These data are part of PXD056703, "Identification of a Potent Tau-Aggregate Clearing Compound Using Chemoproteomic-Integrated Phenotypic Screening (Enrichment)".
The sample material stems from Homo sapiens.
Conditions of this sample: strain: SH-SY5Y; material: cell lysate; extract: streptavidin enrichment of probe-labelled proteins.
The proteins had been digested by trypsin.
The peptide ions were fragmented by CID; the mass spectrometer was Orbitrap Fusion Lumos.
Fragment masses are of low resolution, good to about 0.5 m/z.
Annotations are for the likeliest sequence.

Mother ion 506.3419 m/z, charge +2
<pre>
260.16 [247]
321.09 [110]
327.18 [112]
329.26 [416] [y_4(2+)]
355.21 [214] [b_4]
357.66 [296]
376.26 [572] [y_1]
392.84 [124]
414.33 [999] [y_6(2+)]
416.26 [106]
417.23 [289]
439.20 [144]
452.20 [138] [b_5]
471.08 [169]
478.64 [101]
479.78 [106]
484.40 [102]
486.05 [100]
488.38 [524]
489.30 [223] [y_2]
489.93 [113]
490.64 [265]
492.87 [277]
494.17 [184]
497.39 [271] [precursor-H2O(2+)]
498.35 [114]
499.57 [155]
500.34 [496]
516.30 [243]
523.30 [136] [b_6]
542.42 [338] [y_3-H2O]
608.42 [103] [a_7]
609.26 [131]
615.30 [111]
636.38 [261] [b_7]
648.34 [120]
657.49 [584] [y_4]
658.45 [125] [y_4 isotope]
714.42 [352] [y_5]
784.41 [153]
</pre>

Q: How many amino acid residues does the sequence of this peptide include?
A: A total of 8 residues.

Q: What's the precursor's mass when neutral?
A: 1010.669 Da, i.e. (m/z − 1.00728) × 2.

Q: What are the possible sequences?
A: ALLGPALK[TMT6plex]
How sure: 99%

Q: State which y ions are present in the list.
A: y1, y2, y4, y5 and y6.

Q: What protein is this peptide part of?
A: Replication factor C subunit 2 (RFC2, P35250), residues 92 to 99.

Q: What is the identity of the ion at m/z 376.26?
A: You are looking at y_1 at m/z 376.26, which corresponds to the last residue (K), charge 1+.